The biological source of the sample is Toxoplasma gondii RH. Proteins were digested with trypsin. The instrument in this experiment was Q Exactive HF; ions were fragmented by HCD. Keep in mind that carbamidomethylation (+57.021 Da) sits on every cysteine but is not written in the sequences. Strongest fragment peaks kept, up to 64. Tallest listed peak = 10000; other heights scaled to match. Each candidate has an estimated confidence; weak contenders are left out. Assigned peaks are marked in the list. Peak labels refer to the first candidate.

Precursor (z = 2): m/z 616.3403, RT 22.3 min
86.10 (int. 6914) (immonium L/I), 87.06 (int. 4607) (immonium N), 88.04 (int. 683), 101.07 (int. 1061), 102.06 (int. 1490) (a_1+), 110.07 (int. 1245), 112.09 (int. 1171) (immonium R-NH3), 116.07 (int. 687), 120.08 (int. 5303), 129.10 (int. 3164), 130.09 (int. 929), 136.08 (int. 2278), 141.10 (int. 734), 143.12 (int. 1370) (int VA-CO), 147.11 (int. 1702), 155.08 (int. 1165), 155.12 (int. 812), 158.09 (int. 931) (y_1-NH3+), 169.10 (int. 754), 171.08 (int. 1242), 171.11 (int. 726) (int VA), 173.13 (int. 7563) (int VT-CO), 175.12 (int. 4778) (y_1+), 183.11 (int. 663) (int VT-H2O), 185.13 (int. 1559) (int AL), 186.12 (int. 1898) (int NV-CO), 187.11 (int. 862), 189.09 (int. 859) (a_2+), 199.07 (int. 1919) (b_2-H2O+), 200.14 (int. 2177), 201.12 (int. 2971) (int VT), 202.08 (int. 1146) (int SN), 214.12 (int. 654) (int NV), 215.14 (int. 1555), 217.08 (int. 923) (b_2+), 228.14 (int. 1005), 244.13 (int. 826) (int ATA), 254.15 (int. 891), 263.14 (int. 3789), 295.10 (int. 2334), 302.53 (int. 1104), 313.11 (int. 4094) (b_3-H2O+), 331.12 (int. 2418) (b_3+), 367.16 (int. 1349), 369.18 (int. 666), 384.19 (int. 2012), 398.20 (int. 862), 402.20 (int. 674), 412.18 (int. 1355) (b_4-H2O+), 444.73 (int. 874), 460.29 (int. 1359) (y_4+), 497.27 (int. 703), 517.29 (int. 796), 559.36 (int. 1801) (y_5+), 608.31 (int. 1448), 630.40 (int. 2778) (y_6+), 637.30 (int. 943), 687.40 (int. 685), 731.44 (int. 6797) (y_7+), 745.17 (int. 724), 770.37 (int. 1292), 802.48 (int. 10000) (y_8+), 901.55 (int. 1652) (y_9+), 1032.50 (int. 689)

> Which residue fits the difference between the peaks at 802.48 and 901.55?
The step is 99.07; valine (V) has residue mass 99.07 and matches it.

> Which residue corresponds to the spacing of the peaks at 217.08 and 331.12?
The spacing of 114.04 matches asparagine (N), whose residue mass is 114.04.

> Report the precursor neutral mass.
By the relation M = (m/z − 1.00728) × 2, M is 1230.666 Da.

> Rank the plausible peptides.
ESNVATAVTALR (confidence 90%)